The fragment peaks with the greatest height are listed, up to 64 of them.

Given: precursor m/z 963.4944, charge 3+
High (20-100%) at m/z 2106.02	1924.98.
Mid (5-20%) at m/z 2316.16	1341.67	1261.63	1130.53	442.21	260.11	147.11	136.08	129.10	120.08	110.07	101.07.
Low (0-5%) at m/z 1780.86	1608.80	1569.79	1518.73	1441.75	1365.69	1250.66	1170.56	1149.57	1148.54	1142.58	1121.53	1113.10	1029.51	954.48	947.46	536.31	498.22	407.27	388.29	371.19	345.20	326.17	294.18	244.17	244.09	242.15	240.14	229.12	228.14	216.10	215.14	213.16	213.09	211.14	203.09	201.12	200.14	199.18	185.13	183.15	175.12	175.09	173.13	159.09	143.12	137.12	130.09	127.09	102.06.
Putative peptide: AMGISIPLPDIGDSGVDLTDEFQEPK(+8.01)K(+8.01)
Probability: 0.90
Formula: C114[13C]12H202N26[15N]4O44S | Calculated monoisotopic mass: 2887.4496 Da | Precursor mass error: +4.1 ppm | Backbone bonds with an ion: 10 of 26 | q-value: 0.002 | Protein match: Bromodomain-containing protein 7 (BRD7, Q5ZKG2) | Organism: Gallus gallus | Measured neutral mass: 2887.461 Da | Order taken from the database: A1-M2, I4-I6, P7-L8, P9-D10, G12-D13, S14-V16, L18-E24, P25-K27
Assigned peaks: imm Q (101.07), imm E (102.06), imm F (120.08), y1-H2O (137.12), a2 (175.09), b2 (203.09), b3 (260.11), internal LPD (326.17), y3 (388.29), b5-H2O (442.21), internal PDIGD (498.22), internal PLPDI (536.31), y17²⁺ (947.46), y21-H2O²⁺ (1149.57), y10 (1250.66), y11 (1365.69), y14 (1608.80), y16 (1780.86), y19 (2106.02), y21 (2316.16)

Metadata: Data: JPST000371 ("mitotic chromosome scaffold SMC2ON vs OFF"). The sample was obtained from Gallus gallus. The peptides result from digestion with trypsin. Source instrument: LTQ Orbitrap Velos.